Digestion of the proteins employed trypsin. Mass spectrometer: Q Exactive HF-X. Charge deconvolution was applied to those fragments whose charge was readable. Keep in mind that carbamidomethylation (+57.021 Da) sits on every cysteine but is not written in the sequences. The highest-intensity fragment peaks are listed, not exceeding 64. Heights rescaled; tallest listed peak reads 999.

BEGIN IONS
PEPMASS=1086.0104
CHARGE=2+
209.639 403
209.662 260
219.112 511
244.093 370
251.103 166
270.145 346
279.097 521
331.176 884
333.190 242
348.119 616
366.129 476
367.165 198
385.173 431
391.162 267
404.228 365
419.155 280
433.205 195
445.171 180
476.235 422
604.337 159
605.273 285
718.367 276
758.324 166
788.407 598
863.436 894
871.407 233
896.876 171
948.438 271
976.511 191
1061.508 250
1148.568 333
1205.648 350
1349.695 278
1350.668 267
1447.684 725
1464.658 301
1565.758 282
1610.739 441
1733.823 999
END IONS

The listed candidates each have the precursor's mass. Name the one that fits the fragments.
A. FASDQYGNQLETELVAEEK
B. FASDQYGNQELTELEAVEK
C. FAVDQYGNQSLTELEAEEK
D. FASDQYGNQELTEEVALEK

The answer is C. b and y ions with a match: 2 for A, 1 for B, 9 for C and 1 for D.

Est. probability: 0.99
Fragment annotation:
- y4, 476.235
- y5, 605.273
- y6, 718.367
- y8, 948.438
- y10, 1148.568
- y13, 1447.684
- y14, 1610.739
- b2, 219.112
- b4, 433.205